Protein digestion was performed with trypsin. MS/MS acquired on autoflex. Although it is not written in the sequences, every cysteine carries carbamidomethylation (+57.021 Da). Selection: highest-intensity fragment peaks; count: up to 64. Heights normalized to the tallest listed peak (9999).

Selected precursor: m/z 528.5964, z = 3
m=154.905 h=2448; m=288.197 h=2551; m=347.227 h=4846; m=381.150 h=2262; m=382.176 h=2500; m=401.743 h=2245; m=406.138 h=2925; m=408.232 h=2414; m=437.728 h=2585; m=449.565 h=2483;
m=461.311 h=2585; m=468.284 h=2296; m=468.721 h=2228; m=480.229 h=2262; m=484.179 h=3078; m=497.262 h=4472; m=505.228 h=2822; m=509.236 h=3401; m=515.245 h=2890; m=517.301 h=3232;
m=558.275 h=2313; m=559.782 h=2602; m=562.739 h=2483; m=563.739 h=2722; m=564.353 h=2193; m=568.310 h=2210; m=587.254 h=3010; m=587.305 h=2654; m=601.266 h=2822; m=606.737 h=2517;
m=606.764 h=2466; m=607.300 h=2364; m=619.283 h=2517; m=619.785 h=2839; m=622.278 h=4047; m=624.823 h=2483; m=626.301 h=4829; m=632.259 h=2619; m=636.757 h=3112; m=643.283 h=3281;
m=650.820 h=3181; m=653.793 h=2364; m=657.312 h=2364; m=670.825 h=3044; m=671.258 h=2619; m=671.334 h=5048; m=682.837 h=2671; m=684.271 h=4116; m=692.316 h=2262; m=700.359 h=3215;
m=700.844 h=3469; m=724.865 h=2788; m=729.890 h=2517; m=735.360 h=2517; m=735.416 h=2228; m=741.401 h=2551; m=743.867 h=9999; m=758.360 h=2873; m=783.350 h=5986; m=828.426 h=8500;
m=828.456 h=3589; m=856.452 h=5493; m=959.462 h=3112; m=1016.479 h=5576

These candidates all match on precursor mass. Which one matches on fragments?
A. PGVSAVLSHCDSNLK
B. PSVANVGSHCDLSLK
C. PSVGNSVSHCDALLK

B, namely PSVANVGSHCDLSLK. Looking at matched b and y ions, we get 1 for A, 13 for B and 3 for C.

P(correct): 0.99
Peak identities:
347.227	y3
480.229	y8^2+
505.228	b10^2+
558.275	y10^2+
562.739	b11^2+
568.310	b6
619.283	b12^2+
619.785	b12^2+ isotope
650.820	y12^2+
653.793	b13-H2O^2+
700.359	y13^2+
735.360	y6
743.867	y14^2+
959.462	y8
1016.479	y9